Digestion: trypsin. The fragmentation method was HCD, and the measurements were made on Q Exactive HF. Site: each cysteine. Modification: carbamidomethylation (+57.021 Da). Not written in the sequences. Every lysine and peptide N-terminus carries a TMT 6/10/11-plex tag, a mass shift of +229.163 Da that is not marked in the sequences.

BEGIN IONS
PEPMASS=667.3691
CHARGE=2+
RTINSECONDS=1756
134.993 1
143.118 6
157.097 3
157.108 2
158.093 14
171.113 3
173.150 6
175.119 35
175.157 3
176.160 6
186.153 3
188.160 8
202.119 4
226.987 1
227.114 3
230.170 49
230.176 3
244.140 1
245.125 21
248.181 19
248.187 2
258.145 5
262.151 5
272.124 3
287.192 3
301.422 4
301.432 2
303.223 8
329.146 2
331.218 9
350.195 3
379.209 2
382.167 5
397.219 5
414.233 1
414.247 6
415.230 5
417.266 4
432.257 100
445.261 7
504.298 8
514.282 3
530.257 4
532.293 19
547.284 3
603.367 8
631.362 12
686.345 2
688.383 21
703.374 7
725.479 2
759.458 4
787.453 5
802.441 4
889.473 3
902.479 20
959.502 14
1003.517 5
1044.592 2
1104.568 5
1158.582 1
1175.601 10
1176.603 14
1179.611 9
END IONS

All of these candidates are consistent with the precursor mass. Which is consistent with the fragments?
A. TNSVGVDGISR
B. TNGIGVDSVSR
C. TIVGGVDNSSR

The peptide is TNSVGVDGISR (A).

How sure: 99%
What each peak is: GI-CO internal = 143.118, VG internal = 157.097, y1-H2O+ = 157.108, y1-NH3+ = 158.093, GI internal = 171.113, y1+ = 175.119, tag ion = 230.170, y2-H2O+ = 244.140, y2-NH3+ = 245.125, GIS internal = 258.145, y2+ = 262.151, GVD internal = 272.124, a1+ = 303.223, GVDG internal = 329.146, b1+ = 331.218, y4-H2O+ = 414.247, y4-NH3+ = 415.230, a2+ = 417.266, y4+ = 432.257, b2+ = 445.261, a3+ = 504.298, b3-H2O+ = 514.282, y5-NH3+ = 530.257, b3+ = 532.293, y5+ = 547.284, a4+ = 603.367, b4+ = 631.362, y7-NH3+ = 686.345, b5+ = 688.383, y7+ = 703.374, a6+ = 759.458, b6+ = 787.453, y8+ = 802.441, y9+ = 889.473, b7+ = 902.479, b8+ = 959.502, y10+ = 1003.517